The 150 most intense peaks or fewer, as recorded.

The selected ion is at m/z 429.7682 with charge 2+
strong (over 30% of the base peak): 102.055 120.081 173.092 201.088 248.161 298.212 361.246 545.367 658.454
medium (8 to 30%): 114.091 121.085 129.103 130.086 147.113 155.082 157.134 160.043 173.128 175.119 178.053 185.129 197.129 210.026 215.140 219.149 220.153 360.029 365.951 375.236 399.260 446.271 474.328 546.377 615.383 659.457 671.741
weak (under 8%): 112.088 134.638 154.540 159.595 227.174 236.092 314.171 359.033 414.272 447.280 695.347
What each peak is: 173.092 (a2) | 658.454 (y6) | 201.088 (b2) | 545.367 (y5) | 248.161 (y2) | 102.055 (imm. E) | 298.212 (int(IAL)) | 361.246 (y3) | 185.129 (int(IA)) | 215.140 (int(LT)) | 474.328 (y4) | 129.103 (y1-H2O) | 659.457 (y6 13C) | 147.113 (y1) | 197.129 (int(LT-H2O)) | 399.260 (int(ALLT)) | 130.086 (y1-NH3) | 157.134 (int(IA-CO)) | 314.171 (b3) | 227.174 (int(LL))
ID: AEIALLTK (0.50); or AELALLTK (0.50)
The sequence fits with Ile and with Leu.
Measured neutral mass: 857.522 Da

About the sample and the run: Proteolysis: trypsin. MS instrument: Q Exactive | fragmentation: HCD.